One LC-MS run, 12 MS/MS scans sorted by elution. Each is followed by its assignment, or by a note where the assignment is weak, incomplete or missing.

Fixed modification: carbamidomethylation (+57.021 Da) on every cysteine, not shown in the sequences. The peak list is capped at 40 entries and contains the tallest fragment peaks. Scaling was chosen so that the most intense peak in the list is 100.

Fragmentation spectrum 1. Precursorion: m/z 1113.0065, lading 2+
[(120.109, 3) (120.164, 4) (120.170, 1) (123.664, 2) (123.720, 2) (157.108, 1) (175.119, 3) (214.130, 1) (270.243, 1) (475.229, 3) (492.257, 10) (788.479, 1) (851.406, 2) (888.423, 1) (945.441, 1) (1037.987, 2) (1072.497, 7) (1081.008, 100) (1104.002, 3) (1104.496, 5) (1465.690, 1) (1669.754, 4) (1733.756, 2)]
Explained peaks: y1+ +R (175.119), y4+ +P[Oxidation]GF (492.257), y8+ (888.423), y9+ +G (945.441), b2+ +RG (214.130), b9+ (851.406), b18+ (1733.756), y1-H2O+ (157.108), y4-NH3+ (475.229), b18-CH4SO+ (1669.754), parent-CH4SO++ (1081.008), parent-H2O++ (1104.002), parent-NH3++ (1104.496)
Shortlist:
* RGPP[Oxidation]GAP[Oxidation]GEM[Oxidation]GPQGPP[Oxidation]GEP[Oxidation]GFR | 25%
* RGPP[Oxidation]GAP[Oxidation]GEMGP[Oxidation]QGPP[Oxidation]GEP[Oxidation]GFR | 10%

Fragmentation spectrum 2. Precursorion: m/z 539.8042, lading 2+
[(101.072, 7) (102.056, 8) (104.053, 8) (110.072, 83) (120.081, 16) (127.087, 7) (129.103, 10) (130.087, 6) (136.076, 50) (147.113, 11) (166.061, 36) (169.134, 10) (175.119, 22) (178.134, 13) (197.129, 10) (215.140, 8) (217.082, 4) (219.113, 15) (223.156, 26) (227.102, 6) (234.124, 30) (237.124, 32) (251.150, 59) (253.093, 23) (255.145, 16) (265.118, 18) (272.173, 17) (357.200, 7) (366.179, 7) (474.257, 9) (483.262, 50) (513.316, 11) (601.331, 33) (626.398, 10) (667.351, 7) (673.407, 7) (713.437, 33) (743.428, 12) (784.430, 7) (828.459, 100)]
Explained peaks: y1+ +R (175.119), y2+ +P (272.173), y4+ +QI (513.316), y5+ +I (626.398), y6+ +S (713.437), y7+ +D (828.459), y8++ +H (483.262), b2+ +LH (251.150), b3+ +D (366.179), y2-NH3+ (255.145), y8-H2O++ (474.257), a2+ (223.156), internal HD (253.093), Imm-Q (101.072), Imm-H (110.072)
Shortlist:
* LHDSIQIPR | 99%
Elemental formula: C47H79N15O14
Calculated monoisotopic mass: 1077.5931 Da
Error: +0.7 ppm
Share of listed intensity explained: 56%

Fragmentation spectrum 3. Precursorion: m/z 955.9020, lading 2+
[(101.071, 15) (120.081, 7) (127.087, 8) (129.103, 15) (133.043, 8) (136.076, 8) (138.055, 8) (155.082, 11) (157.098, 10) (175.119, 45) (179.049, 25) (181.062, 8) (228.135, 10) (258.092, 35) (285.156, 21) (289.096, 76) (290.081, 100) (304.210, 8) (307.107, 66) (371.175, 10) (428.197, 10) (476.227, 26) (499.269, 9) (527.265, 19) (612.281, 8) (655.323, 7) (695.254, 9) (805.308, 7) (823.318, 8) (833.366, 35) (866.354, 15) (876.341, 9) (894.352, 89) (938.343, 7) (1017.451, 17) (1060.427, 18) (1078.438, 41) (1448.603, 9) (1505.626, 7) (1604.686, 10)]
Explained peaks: y1+ +C (179.049), y2+ +Q (307.107), y7+ (833.366), y9+ +PS (1017.451), b6+ (695.254), b7+ +Q (823.318), b8+ +A (894.352), b10+ +PS (1078.438), b13+ +PCL (1448.603), b14+ +G (1505.626), b15+ +V (1604.686), y2-H2O+ (289.096), y2-NH3+ (290.081), b7-H2O+ (805.308), b8-H2O+ (876.341), b10-H2O+ (1060.427), a8+ (866.354), internal GP-CO (127.087), internal GV-CO (129.103), internal GP (155.082), internal GV (157.098), internal VQ (228.135), internal PC (258.092), internal GVQ (285.156), internal PCL (371.175), internal PCLG (428.197), internal PCLGV (527.265), internal PSPCLG (612.281), internal PCLGVQ (655.323), Imm-Q (101.071), Imm-C(cam) (133.043)
Shortlist:
* HQGPCDQAPSPCLGVQC | 99%
Elemental formula: C76H119N25O27S3
Calculated monoisotopic mass: 1909.7869 Da
Error: +1.3 ppm
Share of listed intensity explained: 85%

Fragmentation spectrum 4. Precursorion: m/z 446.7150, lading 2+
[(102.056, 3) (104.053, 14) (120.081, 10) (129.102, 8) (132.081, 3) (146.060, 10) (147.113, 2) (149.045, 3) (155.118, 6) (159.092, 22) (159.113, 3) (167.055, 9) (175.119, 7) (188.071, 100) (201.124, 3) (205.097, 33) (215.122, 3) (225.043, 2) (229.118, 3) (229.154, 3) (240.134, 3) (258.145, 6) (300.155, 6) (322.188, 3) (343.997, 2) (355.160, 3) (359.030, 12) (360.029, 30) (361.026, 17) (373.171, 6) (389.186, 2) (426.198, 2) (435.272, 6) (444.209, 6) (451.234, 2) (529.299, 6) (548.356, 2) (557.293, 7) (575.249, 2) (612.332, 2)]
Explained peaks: y1+ +W (205.097), b2+ +KE (258.145), b3+ +D (373.171), b5+ +IA (557.293), b2-H2O+ (240.134), b3-H2O+ (355.160), a5+ (529.299), internal DIA (300.155), Imm-E (102.056), Imm-M (104.053), Imm-W (159.092)
Shortlist:
* KEDIAMW | 95%
Elemental formula: C40H61N9O12S
Calculated monoisotopic mass: 891.4160 Da
Error: -0.7 ppm
Share of listed intensity explained: 29%

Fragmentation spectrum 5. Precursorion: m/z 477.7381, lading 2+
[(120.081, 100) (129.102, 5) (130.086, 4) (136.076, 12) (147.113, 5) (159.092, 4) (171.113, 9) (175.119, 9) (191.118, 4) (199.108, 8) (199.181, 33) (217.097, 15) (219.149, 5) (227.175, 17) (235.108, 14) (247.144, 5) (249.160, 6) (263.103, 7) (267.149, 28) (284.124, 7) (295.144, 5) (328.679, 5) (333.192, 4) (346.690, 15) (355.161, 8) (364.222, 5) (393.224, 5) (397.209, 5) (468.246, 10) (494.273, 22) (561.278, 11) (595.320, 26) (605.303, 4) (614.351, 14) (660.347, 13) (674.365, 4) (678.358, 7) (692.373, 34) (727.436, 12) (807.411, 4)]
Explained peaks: y1+ +R (175.119), y3+ +AF (393.224), y4+ +T (494.273), y5+ +T (595.320), y6+ +P (692.373), y6++ (346.690), b2+ +FD (263.103), y6-H2O+ (674.365), a2+ (235.108), internal PT-CO (171.113), internal PT (199.108), Imm-F (120.081)
Shortlist:
* FDPTTAFR | 99%
Elemental formula: C44H63N11O13
Calculated monoisotopic mass: 953.4607 Da
Error: +1.0 ppm
Share of listed intensity explained: 49%

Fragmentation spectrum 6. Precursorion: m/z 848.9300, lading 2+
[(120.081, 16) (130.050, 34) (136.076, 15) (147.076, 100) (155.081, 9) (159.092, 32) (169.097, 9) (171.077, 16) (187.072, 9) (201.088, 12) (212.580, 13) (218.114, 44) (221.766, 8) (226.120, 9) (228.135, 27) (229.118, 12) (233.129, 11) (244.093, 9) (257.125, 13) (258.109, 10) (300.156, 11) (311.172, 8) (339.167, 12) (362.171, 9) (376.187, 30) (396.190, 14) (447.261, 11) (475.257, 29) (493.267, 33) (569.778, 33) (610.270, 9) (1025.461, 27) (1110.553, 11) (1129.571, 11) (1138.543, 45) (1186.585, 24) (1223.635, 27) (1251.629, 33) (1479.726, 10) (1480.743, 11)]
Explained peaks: y1+ +Q (147.076), y2+ +A (218.114), b2+ +AE (201.088), b10+ (1025.461), b11+ +L (1138.543), b11++ (569.778), b12+ +I (1251.629), b14+ +LD (1479.726), y1-NH3+ (130.050), a11+ (1110.553), a12+ (1223.635), internal DA (187.072), internal NL (228.135), internal LD (229.118), internal EN (244.093), internal EAG (258.109), internal LDA (300.156)
Shortlist:
* AEAGARPEENLILDAQ | 90%
Elemental formula: C71H117N21O27
Calculated monoisotopic mass: 1695.8428 Da
Error: +1.6 ppm
Share of listed intensity explained: 56%

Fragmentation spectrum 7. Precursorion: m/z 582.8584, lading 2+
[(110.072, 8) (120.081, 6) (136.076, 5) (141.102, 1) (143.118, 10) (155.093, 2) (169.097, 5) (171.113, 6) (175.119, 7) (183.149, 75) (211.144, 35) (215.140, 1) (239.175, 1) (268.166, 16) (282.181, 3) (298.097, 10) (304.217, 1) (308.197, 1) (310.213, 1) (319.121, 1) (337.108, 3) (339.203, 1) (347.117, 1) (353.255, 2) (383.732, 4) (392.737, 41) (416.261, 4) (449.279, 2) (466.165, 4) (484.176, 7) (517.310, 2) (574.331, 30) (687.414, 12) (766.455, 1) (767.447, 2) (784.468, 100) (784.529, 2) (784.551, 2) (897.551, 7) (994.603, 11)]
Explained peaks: y1+ +R (175.119), y4+ +GAL (416.261), y5+ +T (517.310), y6+ +G (574.331), y7+ +L (687.414), y8+ +P (784.468), y8++ (392.737), y9+ +L (897.551), y9++ (449.279), y10+ +P (994.603), b2+ +VA (171.113), b3+ +P (268.166), y8-H2O+ (766.455), y8-NH3+ (767.447), y8-H2O++ (383.732), a2+ (143.118), internal AP-CO (141.102), internal AP (169.097), internal PL-CO (183.149), internal PL (211.144), internal APL (282.181), internal PLP (308.197)
Shortlist:
* VAPLPLGTGALR | 99%
Elemental formula: C53H93N15O14
Calculated monoisotopic mass: 1163.7026 Da
Error: -0.3 ppm
Share of listed intensity explained: 86%

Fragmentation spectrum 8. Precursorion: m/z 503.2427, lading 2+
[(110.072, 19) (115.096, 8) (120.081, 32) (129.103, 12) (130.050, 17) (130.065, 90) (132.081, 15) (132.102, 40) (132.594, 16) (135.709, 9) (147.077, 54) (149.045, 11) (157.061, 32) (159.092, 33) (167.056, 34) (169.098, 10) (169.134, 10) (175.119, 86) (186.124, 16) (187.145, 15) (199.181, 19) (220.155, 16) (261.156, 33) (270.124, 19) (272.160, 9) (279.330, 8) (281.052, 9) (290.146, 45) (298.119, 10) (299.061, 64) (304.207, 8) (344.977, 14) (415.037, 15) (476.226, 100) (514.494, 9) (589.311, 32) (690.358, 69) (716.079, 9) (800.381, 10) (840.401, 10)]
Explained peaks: y1+ +R (175.119), y2+ +D (290.146), y3+ +W (476.226), y4+ +L (589.311), y5+ +T (690.358), b2-H2O+ (298.119), Imm-W (159.092)
Shortlist:
* EWTLWDR | 99%
Elemental formula: C47H64N12O13
Calculated monoisotopic mass: 1004.4716 Da
Error: -0.7 ppm
Share of listed intensity explained: 35%

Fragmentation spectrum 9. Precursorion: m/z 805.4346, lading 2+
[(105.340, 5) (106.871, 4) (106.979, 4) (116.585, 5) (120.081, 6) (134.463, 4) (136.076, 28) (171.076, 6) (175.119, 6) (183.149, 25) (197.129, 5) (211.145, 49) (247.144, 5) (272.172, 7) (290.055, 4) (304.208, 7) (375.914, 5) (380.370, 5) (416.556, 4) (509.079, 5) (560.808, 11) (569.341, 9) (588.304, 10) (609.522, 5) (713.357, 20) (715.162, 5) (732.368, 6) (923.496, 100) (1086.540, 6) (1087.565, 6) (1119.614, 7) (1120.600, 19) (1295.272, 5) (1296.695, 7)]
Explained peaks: y1+ +R (175.119), y2+ +P (272.172), y6+ (713.357), y8+ +PL (923.496), y11+ +PLY (1296.695), internal PL-CO (183.149), internal VP (197.129), internal PL (211.145), Imm-Y (136.076)
Shortlist:
* VDVPLYPLPTENPR | 90%
Elemental formula: C74H116N18O22
Calculated monoisotopic mass: 1608.8512 Da
Error: +2.2 ppm
Share of listed intensity explained: 61%

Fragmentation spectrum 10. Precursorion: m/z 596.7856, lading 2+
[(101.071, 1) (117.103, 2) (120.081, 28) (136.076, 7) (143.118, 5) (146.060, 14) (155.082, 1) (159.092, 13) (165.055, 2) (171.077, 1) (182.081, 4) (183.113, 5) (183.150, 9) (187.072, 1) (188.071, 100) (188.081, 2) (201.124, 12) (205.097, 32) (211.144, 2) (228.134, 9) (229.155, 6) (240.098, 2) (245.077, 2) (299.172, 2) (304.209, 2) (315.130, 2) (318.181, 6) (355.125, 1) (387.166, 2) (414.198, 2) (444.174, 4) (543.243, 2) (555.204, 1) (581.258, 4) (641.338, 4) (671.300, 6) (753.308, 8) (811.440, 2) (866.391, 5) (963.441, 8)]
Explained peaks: y1+ +W (205.097), y2+ +I (318.181), b2+ +VQ (228.134), b3+ +A (299.172), b4+ +D (414.198), b5+ +E (543.243), b6+ +Q (671.300), internal QAD (315.130), internal QADE (444.174), Imm-Q (101.071), Imm-F (120.081), Imm-W (159.092)
Shortlist:
* VQADEQFGIW | 99%
Elemental formula: C55H77N13O17
Calculated monoisotopic mass: 1191.5560 Da
Error: +0.5 ppm
Share of listed intensity explained: 33%

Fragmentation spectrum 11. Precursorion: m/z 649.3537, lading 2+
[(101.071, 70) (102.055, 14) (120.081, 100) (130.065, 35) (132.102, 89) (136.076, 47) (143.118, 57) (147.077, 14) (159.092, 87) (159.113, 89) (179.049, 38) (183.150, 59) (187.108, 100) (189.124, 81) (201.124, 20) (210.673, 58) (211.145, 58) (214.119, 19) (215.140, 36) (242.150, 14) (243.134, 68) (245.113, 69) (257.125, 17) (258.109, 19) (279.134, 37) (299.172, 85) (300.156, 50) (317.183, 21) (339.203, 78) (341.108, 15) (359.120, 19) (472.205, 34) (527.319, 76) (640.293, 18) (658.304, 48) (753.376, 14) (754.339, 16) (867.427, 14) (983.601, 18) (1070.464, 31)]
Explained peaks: y1+ +L (132.102), y2+ +G (189.124), y3+ +Q (317.183), y5+ +PL (527.319), b2+ +SV (187.108), b7+ (658.304), y3-H2O+ (299.172), y3-NH3+ (300.156), b7-H2O+ (640.293), b8-H2O+ (753.376), a2+ (159.113), internal PLQ (339.203), internal EGGD (359.120), Imm-Q (101.071), Imm-E (102.055)
Shortlist:
* SVLEGGDIPLQGL | 99%
Elemental formula: C57H96N14O20
Calculated monoisotopic mass: 1296.6925 Da
Error: +0.2 ppm
Share of listed intensity explained: 46%

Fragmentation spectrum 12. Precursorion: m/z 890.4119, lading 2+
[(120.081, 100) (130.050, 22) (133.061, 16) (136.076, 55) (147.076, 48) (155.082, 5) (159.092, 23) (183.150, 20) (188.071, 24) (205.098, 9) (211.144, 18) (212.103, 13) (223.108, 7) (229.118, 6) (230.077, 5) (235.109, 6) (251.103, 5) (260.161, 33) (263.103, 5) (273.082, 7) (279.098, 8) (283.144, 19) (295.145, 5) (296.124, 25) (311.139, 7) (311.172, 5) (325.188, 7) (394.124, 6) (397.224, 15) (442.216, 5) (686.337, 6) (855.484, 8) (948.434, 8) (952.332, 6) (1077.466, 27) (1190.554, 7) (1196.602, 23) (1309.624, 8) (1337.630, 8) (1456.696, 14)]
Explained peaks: y1+ +N (133.061), y2+ +Y (296.124), b4+ (442.216), b6+ +PF (686.337), b8+ +FD (948.434), b10+ +EL (1190.554), b11+ +F (1337.630), y2-NH3+ (279.098), internal NP (212.103), internal FD-CO (235.109), internal FD (263.103), internal FY-CO (283.144), internal FF (295.145), internal FY (311.139), Imm-F (120.081), Imm-Y (136.076)
Shortlist:
* RGNNPFFDELFFYN | 99%
Elemental formula: C85H110N20O23
Calculated monoisotopic mass: 1778.8053 Da
Error: +2.2 ppm
Share of listed intensity explained: 46%

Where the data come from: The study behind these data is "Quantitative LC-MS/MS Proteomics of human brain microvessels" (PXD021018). Organism: Homo sapiens. The sample: material: brain microvessels; extract: tryptic peptides (FASP). The enzyme used for digestion was trypsin. Spectra from Q Exactive HF, fragmentation method HCD.